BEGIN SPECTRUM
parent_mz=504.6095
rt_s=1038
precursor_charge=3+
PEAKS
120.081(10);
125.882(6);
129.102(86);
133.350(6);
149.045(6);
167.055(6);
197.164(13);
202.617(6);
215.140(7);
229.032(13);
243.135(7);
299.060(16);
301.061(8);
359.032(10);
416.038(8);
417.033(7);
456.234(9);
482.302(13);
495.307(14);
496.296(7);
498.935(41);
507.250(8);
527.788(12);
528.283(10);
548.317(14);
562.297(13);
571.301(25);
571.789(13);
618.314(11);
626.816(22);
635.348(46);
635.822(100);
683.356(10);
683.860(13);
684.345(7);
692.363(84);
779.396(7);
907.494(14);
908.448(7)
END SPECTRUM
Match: KIESFGSKSGRTSK (confidence 99%)
Modifications: none
Chemical formula: C64H110N20O22
Theoretical neutral mass: 1510.8104 Da
Matched intensity: 72%
Protein's organism: Homo sapiens
Precursor neutral mass: 1510.807 Da
Residues whose order the peaks leave open: G6-K8, G10-S13
Identified fragments: {"120.08": "immonium F", "129.10": "y1-18", "215.14": "internal IE-28", "243.14": "internal IE", "498.94": "precursor-17^3", "527.79": "y10^2", "548.32": "y5", "562.30": "y11-18^2", "571.30": "y11^2", "618.31": "y6-17", "626.82": "y12-18^2", "635.35": "y6", "635.82": "y12^2", "683.36": "b13^2", "683.86": "b13^2+i", "692.36": "y13^2", "907.49": "y9"}

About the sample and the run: Organism(s): Homo sapiens. Recorded for this sample: material: frontal cortex; clinical group: Alzheimer's disease. Protein cleavage by Lys-N. The mass spectrometer used was Orbitrap Eclipse, with HCD as the fragmentation method.